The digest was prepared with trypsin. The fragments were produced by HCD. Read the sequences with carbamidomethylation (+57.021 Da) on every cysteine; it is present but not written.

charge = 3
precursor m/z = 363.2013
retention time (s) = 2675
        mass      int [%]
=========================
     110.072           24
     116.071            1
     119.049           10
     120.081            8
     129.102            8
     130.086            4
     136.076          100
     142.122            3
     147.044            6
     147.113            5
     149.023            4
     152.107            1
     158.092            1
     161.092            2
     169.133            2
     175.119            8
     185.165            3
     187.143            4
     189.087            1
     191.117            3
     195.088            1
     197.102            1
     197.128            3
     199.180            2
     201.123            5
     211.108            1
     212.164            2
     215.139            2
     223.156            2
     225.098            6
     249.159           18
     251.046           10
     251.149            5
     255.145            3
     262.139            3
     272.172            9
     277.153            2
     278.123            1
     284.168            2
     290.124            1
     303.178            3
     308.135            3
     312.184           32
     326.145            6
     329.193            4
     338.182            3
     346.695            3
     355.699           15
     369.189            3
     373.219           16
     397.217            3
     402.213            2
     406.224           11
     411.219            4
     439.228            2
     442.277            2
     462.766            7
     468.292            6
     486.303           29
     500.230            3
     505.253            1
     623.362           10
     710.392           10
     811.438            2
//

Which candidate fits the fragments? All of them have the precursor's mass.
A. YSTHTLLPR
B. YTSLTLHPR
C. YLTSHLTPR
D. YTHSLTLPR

Choice C, YLTSHLTPR. The matched b and y ions number 3 for A, 5 for B, 12 for C and 4 for D.

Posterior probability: 99%
Ions assigned:
175.119	y1
272.172	y2
373.219	y3
486.303	y4
623.362	y5
312.184	y5^2+
710.392	y6
355.699	y6^2+
811.438	y7
406.224	y7^2+
462.766	y8^2+
277.153	b2
158.092	y1-NH3
255.145	y2-NH3
468.292	y4-H2O
303.178	y5-H2O^2+
346.695	y6-H2O^2+
397.217	y7-H2O^2+
249.159	a2
161.092	internal TS-CO
187.143	internal LT-CO
189.087	internal TS
197.102	internal SH-CO
197.128	internal LT-H2O
215.139	internal LT
223.156	internal HL-CO
225.098	internal SH
251.149	internal HL
308.135	internal TSH-H2O
326.145	internal TSH
338.182	internal SHL
439.228	internal LTSH
110.072	imm(H)
136.076	imm(Y)